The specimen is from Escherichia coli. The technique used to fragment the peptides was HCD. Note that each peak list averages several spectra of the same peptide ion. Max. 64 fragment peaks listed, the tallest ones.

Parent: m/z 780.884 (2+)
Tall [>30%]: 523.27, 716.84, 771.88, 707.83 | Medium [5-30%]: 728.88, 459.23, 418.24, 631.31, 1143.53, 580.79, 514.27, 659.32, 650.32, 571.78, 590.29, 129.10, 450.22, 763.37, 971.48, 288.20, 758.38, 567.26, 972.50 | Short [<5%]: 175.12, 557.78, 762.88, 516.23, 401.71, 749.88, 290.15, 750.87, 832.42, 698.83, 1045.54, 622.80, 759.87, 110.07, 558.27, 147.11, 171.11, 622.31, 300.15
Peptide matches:
* IGETN[+0.9840]GRLEGDRDK, firm
Modified residues: deamidation on N5; Explained intensity: 62%; Protein's organism: Escherichia coli; Residues whose order the peaks leave open: I1-G2, G6-R7, L8-E9, G10-D11
Fragment ions:
129.10 → y1-H2O
147.11 → y1
171.11 → b2
300.15 → b3
418.24 → y3
514.27 → y9-H2O(2+)
516.23 → b5
523.27 → y9(2+)
571.78 → y10-H2O(2+)
580.79 → y10(2+)
590.29 → y5
622.31 → y11-H2O(2+)
622.80 → y11-NH3(2+)
631.31 → y11(2+)
650.32 → b12(2+)
698.83 → b13-H2O(2+)
707.83 → b13(2+)
771.88 → precursor-H2O(2+)
832.42 → y7
971.48 → b9
972.50 → b9 iso1
1045.54 → y9
1143.53 → b11